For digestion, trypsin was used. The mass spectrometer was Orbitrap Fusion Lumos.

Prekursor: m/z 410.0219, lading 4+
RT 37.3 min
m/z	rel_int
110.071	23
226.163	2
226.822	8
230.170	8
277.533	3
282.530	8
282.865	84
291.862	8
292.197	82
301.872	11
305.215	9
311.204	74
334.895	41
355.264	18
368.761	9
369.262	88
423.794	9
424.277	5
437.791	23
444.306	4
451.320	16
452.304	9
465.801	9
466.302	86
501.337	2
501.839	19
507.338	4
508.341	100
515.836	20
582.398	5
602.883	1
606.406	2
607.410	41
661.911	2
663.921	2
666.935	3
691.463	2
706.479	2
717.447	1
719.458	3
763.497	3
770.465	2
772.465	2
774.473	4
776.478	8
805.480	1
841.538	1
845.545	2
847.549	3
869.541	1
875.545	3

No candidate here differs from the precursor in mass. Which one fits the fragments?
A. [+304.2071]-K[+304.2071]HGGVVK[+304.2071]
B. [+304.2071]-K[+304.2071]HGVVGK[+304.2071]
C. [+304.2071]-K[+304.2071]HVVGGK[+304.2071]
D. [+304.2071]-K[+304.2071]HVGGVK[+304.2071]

B: [+304.2071]-K[+304.2071]HGVVGK[+304.2071]. Compare the matched b and y ions: 9 for A, 12 for B, 7 for C and 8 for D.

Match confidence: almost certain
Peak labels: 110.071 (Imm-H) | 226.163 (y1++) | 292.197 (b2+++) | 305.215 (whole tag) | 311.204 (b3+++) | 369.262 (b1++) | 437.791 (b2++) | 451.320 (y1) | 466.302 (b3++) | 508.341 (y2) | 515.836 (b4++) | 607.410 (y3) | 706.479 (y4) | 763.497 (y5)